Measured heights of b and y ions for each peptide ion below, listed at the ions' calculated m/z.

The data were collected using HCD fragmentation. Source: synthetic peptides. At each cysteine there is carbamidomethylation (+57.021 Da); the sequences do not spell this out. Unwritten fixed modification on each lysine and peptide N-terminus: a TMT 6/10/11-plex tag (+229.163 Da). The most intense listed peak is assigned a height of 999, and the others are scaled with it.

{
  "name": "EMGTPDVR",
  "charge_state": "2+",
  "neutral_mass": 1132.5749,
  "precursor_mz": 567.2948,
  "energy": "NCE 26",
  "ms2": [[175.119, 40, "y(1)"], [274.187, 999, "y(2)"], [359.213, 20, "b(1)"], [490.253, 10, "b(2)"], [648.322, 50, "b(4)"], [775.377, 20, "y(7)"], [860.402, 879, "b(6)"], [959.471, 20, "b(7)"]]
}

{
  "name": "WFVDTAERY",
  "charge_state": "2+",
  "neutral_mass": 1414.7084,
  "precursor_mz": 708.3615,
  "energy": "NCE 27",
  "ms2": [[182.081, 30, "y(1)"], [338.182, 180, "y(2)"], [416.250, 240, "b(1)"], [538.262, 20, "y(4)"], [563.318, 140, "b(2)"], [617.825, 280, "b(8)++"], [639.310, 909, "y(5)"], [662.386, 120, "b(3)"], [754.337, 90, "y(6)"], [777.413, 999, "b(4)"], [853.405, 100, "y(7)"], [878.461, 110, "b(5)"], [949.498, 150, "b(6)"], [1000.473, 300, "y(8)"], [1078.541, 210, "b(7)"]]
}

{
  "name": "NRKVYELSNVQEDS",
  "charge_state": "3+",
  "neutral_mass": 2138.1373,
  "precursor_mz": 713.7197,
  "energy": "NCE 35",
  "ms2": [[106.050, 60, "y(1)"], [221.077, 100, "y(2)"], [350.119, 20, "y(3)"], [478.178, 20, "y(4)"], [624.877, 100, "b(6)++"], [681.419, 50, "b(7)++"], [724.935, 140, "b(8)++"], [781.956, 999, "b(9)++"], [831.491, 280, "b(10)++"], [895.520, 190, "b(11)++"], [960.041, 40, "b(12)++"]]
}

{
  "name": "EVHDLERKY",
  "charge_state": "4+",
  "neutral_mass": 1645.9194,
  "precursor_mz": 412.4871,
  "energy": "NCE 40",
  "ms2": [[182.081, 50, "y(1)"], [298.174, 90, "b(3)++"], [348.224, 70, "y(3)++"], [355.687, 180, "b(4)++"], [359.213, 999, "b(1)"], [397.222, 70, "y(7)+++"], [412.229, 170, "b(5)++"], [412.745, 80, "y(4)++"], [458.281, 539, "b(2)"], [469.287, 260, "y(5)++"], [526.801, 330, "y(6)++"], [539.339, 110, "y(2)"], [595.340, 110, "b(3)"], [644.864, 10, "y(8)++"], [710.367, 30, "b(4)"]]
}

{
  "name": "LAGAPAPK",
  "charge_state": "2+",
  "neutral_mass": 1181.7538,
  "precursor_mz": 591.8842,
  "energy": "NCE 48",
  "ms2": [[343.254, 390, "b(1)"], [376.276, 200, "y(1)"], [414.291, 230, "b(2)"], [471.313, 500, "b(3)"], [473.328, 999, "y(2)"], [542.350, 380, "b(4)"], [544.366, 90, "y(3)"], [639.403, 50, "b(5)"], [641.418, 210, "y(4)"], [710.440, 60, "b(6)"], [712.456, 10, "y(5)"], [769.477, 20, "y(6)"], [840.514, 30, "y(7)"]]
}

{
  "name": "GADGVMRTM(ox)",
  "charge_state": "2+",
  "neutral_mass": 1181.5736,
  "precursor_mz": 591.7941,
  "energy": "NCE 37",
  "ms2": [[166.053, 218, "y(1)"], [267.101, 149, "y(2)"], [287.192, 92, "b(1)"], [358.229, 92, "b(2)"], [458.747, 333, "b(7)++"], [473.256, 999, "b(3)"], [509.271, 138, "b(8)++"], [530.277, 482, "b(4)"], [629.346, 964, "b(5)"], [710.332, 207, "y(6)"], [760.386, 597, "b(6)"]]
}